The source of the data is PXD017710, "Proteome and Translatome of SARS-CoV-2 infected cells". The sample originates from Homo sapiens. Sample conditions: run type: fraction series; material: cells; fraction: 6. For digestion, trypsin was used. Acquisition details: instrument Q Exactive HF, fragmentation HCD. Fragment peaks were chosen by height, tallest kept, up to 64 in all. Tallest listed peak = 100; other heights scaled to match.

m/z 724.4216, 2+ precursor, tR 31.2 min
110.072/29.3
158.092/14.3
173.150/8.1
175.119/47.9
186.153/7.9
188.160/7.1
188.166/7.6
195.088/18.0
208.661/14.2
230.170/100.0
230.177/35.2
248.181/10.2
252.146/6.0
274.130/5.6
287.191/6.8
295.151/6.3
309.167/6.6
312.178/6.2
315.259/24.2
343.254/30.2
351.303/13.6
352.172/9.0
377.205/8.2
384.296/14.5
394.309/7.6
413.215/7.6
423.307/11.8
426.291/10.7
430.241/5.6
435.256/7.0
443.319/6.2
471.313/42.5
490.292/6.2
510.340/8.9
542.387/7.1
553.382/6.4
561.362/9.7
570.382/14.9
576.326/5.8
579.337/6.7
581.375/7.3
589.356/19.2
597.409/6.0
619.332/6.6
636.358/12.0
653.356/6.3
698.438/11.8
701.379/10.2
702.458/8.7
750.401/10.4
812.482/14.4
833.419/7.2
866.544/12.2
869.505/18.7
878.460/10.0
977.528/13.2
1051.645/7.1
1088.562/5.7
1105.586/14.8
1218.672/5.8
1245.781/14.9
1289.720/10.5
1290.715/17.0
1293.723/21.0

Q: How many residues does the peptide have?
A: Residues: 11.

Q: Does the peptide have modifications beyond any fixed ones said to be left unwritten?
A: Yes, it is modified: a TMT 6/10/11-plex tag on the N-terminus.

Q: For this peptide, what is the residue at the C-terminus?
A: R, that is, arginine.

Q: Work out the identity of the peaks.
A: 175.12 -> y1 +R; 312.18 -> y2 +H; 579.34 -> y5 +PIG; 636.36 -> y6 +G; 750.40 -> y7 +N; 878.46 -> y8 +Q; 977.53 -> y9 +V; 1105.59 -> y10 +Q; 343.25 -> b1 +[TMT6plex]-L; 471.31 -> b2 +Q; 570.38 -> b3 +V; 698.44 -> b4 +Q; 812.48 -> b5 +N; 869.51 -> b6 +G; 158.09 -> y1-NH3; 295.15 -> y2-NH3; 352.17 -> y3-NH3; 619.33 -> y6-NH3; 1088.56 -> y10-NH3; 315.26 -> a1; 443.32 -> a2; 542.39 -> a3; 195.09 -> internal GH; 110.07 -> H immonium; 230.17 -> cleaved tag

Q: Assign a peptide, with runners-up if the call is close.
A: [TMT6plex]-LQVQNGPIGHR (prob. 0.99)

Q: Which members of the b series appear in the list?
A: b1, b2, b3, b4, b5 and b6.

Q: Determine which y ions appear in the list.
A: y1, y2, y5, y6, y7, y8, y9 and y10.

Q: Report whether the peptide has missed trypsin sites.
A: There are none.

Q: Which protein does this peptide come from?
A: Synaptojanin-2-binding protein (SYNJ2BP, P57105), residues 100 to 110.